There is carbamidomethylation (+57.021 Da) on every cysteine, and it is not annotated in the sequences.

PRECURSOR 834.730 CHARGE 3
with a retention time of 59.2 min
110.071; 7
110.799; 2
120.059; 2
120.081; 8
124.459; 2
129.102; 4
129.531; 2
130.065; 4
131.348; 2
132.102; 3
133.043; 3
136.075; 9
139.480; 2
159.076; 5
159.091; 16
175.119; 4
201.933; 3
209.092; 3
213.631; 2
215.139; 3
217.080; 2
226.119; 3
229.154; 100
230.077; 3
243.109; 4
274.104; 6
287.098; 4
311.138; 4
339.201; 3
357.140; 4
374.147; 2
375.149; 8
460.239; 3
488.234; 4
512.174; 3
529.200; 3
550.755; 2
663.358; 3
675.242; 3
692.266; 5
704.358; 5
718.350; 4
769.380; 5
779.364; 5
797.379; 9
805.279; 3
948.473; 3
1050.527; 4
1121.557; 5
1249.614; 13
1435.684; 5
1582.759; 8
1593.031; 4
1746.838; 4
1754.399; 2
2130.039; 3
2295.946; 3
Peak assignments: y1 +L 132.102; y2 +P 229.154; b2 +TG 159.076; b3 +D 274.104; b4 +T 375.149; b5 +I 488.234; b8 +ATH 797.379; b11 +PGV 1050.527; b12 +A 1121.557; b13 +Q 1249.614; b14 +W 1435.684; b14(2+) 718.350; b15 +F 1582.759; y3-H2O 339.201; b4-H2O 357.140; b8-H2O 779.364; a5 460.239; a8 769.380; int. TI 215.139; int. DT 217.080; int. QP 226.119; int. ND 230.077; int. NQ 243.109; int. NDG 287.098; int. FY 311.138; immonium H 110.071; immonium F 120.081; immonium Y 136.075; immonium W 159.091
Leading candidate: TGDTIATHPGVAQWFYNDGNQPL
Estimated probability: 99%
Modifications: none
Calculated mass: 2501.1612 Da
Neutral mass: 2501.168 Da

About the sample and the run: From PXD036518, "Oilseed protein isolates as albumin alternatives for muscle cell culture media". The sample: organism: Brassica napus; material: rapeseed protein isolate; extract: alkaline extraction, acid precipitation, soluble at pH 7.2, ultrafiltration 3 kDa. Cleavage enzyme: trypsin. Note that the data were acquired on Orbitrap Exploris 480 with HCD fragmentation.